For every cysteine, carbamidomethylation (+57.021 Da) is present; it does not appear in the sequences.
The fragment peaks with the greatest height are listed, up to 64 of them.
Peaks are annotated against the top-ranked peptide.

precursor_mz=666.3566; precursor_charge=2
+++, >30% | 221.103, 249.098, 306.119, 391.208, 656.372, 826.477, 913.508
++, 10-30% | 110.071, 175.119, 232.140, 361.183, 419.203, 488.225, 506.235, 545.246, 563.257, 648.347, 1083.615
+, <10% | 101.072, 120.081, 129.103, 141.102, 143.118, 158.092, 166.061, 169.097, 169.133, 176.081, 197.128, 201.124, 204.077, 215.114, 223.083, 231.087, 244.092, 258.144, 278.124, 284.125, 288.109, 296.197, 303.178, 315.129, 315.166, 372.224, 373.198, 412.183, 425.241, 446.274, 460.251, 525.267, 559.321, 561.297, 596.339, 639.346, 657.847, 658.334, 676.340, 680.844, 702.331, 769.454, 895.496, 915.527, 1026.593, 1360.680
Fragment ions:
175.119 → y1 +R
232.140 → y2 +G
361.183 → y3 +E
460.251 → y4 +V
559.321 → y5 +V
656.372 → y6 +P
769.454 → y7 +L
826.477 → y8 +G
913.508 → y9 +S
1026.593 → y10 +I
1083.615 → y11 +G
249.098 → b2 +(-17.03)-QH
306.119 → b3 +G
419.203 → b4 +I
506.235 → b5 +S
563.257 → b6 +G
676.340 → b7 +L
158.092 → y1-NH3
215.114 → y2-NH3
639.346 → y6-NH3
895.496 → y9-H2O
231.087 → b2-H2O
288.109 → b3-H2O
488.225 → b5-H2O
545.246 → b6-H2O
658.334 → b7-H2O
221.103 → a2
278.124 → a3
391.208 → a4
648.347 → a7
657.847 → p-NH3²⁺
169.133 → int PV-CO
197.128 → int PV
201.124 → int IS
258.144 → int GIS
296.197 → int PVV
315.166 → int GISG
425.241 → int PVVE
101.072 → imm Q
110.071 → imm H
Interpretation: (-17.03)-QHGISGLPVVEGR
How sure: near certain
Chemical formula: C58H94N18O18
Mass error: -0.5 ppm
Cleavages seen: 11 of 12
Protein's organism: Bordetella bronchiseptica
Neutral mass: 1330.699 Da
Stretches of unproven order: Q1-H2

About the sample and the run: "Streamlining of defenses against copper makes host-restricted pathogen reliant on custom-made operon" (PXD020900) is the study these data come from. The origin of the sample is Bordetella bronchiseptica. Experimental condition: material: cells; medium: Stainer-Scholte medium. The protein sample was treated with trypsin for digestion. Source instrument: Q Exactive.